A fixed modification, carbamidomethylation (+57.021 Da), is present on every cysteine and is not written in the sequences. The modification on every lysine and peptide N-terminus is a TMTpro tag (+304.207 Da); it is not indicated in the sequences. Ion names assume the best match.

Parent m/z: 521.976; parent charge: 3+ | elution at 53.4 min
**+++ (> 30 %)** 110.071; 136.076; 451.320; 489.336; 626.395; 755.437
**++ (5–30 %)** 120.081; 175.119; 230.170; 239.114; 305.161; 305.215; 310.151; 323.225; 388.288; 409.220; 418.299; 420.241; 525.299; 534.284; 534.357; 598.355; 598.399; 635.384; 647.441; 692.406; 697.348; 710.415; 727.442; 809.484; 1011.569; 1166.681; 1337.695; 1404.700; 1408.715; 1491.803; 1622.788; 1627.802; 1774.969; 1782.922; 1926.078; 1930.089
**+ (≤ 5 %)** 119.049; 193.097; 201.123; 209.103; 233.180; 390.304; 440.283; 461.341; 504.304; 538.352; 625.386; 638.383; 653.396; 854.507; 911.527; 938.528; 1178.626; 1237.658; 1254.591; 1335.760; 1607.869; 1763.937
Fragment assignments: 451.320: y1 +K, 653.396: y2 +W(+15.99), 710.415: y3 +G, 809.484: y4 +V, 938.528: y5 +E, 418.299: b1 +L, 489.336: b2 +A, 626.395: b3 +H, 755.437: b4 +E, 854.507: b5 +V, 911.527: b6 +G, 635.384: y2-H2O, 692.406: y3-H2O, 390.304: a1, 461.341: a2, 598.399: a3, 727.442: a4, 209.103: internal AH, 110.071: immonium H, 305.215: whole tag
Best candidate: LAHEVGW(+15.99)K
Confidence: probable, 90%
Modified residues: oxidation on W7
Formula: C60[13C]14H116N14[15N]4O18
Monoisotopic mass: 1562.9066 Da
Intensity explained: 60%

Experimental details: Sample organism: Rattus norvegicus. Experimental condition: material: hippocampus; time: young adult (8 weeks old at start); tmt mix: ethanol gavage and water gavage rats; fraction: 8. Peptides were generated by digestion with trypsin. Acquisition was done on Q Exactive HF.